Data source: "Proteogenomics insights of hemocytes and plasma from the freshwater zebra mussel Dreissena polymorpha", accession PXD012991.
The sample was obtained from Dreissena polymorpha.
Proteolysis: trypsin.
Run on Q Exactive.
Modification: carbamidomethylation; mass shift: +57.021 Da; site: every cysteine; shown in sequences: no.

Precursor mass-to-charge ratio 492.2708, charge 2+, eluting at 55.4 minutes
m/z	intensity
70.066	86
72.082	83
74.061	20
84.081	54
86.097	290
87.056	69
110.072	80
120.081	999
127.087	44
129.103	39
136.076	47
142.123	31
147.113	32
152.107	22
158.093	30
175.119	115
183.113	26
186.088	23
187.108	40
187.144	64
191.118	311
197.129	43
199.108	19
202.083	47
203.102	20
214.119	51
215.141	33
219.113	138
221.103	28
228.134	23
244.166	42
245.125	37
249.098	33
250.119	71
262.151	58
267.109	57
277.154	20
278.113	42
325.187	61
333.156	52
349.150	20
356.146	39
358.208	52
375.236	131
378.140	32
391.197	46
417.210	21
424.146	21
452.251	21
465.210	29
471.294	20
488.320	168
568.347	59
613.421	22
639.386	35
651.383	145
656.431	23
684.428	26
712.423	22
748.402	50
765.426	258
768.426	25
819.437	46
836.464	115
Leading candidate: FANYLLSR
Confidence in the match: very strong, 99%
Modified residues: none | Formula: C46H70N12O12 | Bond coverage: 7 of 7 | Neutral mass: 982.527 Da | Order not shown by the fragments: none
Fragment assignments:
86.097 → immonium L/I
87.056 → immonium N
120.081 → immonium F
136.076 → immonium Y
158.093 → y1-NH3
175.119 → y1
186.088 → int(AN)
191.118 → a2
219.113 → b2
245.125 → y2-NH3
250.119 → int(NY-CO)
262.151 → y2
277.154 → int(YL)
278.113 → int(NY)
333.156 → b3
349.150 → int(ANY)
358.208 → y3-NH3
375.236 → y3
391.197 → int(NYL)
471.294 → y4-NH3
488.320 → y4
651.383 → y5
748.402 → y6-NH3
765.426 → y6
819.437 → y7-NH3
836.464 → y7